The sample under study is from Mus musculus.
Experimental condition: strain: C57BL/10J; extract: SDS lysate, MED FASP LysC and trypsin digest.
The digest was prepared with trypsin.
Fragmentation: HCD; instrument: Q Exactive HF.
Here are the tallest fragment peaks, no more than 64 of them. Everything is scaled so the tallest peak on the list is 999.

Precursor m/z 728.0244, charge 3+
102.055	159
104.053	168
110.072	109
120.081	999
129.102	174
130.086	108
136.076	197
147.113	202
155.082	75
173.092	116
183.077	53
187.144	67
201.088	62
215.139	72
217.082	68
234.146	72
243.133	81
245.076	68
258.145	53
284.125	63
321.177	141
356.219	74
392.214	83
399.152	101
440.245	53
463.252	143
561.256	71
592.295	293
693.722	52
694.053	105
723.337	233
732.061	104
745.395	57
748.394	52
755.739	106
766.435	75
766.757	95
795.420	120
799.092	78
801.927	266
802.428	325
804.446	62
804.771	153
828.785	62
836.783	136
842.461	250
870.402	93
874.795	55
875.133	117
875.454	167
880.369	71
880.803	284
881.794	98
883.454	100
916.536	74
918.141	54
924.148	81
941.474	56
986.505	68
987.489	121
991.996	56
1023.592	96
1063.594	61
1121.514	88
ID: EATDYPWRPALSPFEFQK
P(correct): 0.60
Observed mass: 2181.051 Da
Peak assignments: y1 = 147.113, y13²⁺ = 801.927, y14²⁺ = 883.454, b2 = 201.088, y1-H2O = 129.102, y1-NH3 = 130.086, y2-NH3 = 258.145, b2-H2O = 183.077, b3-H2O = 284.125, b4-H2O = 399.152, a1 = 102.055, a2 = 173.092, Imm-F = 120.081, Imm-Y = 136.076, y13²⁺ M+1 = 802.428